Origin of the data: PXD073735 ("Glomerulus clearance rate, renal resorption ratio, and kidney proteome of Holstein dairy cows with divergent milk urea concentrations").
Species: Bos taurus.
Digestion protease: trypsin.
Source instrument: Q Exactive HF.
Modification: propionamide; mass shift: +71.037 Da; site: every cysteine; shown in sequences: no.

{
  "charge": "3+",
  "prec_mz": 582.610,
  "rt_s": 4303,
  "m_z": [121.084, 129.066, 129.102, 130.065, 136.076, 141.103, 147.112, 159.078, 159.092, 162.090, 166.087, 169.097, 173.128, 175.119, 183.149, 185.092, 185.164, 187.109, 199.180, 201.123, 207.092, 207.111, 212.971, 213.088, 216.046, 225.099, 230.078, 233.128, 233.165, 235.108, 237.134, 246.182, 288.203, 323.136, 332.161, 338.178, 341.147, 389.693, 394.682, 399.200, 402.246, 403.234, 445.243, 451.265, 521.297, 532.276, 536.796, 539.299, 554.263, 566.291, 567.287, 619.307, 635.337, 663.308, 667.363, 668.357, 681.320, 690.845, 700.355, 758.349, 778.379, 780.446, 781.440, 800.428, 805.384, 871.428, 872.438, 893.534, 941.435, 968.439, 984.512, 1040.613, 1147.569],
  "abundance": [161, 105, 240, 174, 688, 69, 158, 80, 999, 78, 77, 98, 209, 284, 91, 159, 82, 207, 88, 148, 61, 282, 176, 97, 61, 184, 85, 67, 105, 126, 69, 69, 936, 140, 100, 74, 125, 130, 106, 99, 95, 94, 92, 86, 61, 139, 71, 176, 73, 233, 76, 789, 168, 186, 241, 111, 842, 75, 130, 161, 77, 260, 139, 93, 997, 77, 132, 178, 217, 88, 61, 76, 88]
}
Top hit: HSLLDDPYWSEDLR
Confidence: 0.99
Alternatives: none
Mods: none
Formula: C78H112N20O26
Calculated monoisotopic mass: 1744.8057 Da
Intensity explained: 58%
Neutral mass: 1744.808 Da
Residues the ladder does not order: H1-S2
Explained peaks: 136.076 immonium Y; 159.092 immonium W; 173.128 internal SL-CO; 175.119 y1; 185.092 internal DP-CO; 201.123 internal SL; 213.088 internal DP; 225.099 b2; 288.203 y2; 332.161 b6-H2O 2+; 338.178 b3; 389.693 b7 2+; 394.682 y6-NH3 2+; 403.234 y3; 451.265 b4; 532.276 y4; 566.291 b5; 619.307 y5; 663.308 b6-H2O; 681.320 b6; 778.379 b7; 805.384 y6; 941.435 b8; 968.439 y7